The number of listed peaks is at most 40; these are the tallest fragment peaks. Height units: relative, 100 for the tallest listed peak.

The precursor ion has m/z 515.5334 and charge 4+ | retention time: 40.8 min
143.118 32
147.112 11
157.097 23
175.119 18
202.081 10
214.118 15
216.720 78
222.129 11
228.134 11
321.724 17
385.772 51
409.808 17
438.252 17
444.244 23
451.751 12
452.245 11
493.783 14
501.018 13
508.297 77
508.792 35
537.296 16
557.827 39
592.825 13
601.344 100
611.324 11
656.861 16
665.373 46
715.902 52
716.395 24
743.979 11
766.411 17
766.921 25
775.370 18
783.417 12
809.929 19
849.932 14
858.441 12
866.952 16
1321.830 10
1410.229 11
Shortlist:
1. GVGLNSTTQSVLSRPMQRK	confident
Formula: C85H151N29O28S; Calculated monoisotopic mass: 2058.1004 Da; Error: +2.0 ppm; Share of listed intensity explained: 51%; Protein match: Roquin-1 (Rc3h1, Q4VGL6); Protein's organism: Mus musculus
Fragment annotation: 147.112 (y1); 157.097 (b2); 202.081 (int NS); 214.118 (b3); 228.134 (int LN); 451.751 (y7^2); 508.297 (y8^2); 557.827 (y9^2); 592.825 (y10-17^2); 601.344 (y10^2); 611.324 (b7-18); 656.861 (y11-17^2); 665.373 (y11^2); 715.902 (y12^2); 766.411 (y13^2); 809.929 (y14^2); 858.441 (b9); 866.952 (y15^2)

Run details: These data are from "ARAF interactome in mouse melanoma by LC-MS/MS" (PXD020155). Biological source: Mus musculus. Sample conditions: strain: NRAS-mutated mouse melanoma cells; material: cultured melanoma cells; medium: HAM F-12 with 10% fetal bovine serum; extract: anti-ARAF immunoprecipitation, on-bead tryptic digest. Proteins were subjected to digestion with trypsin. For these measurements the instrument was Q Exactive HF-X and fragmentation was done by HCD.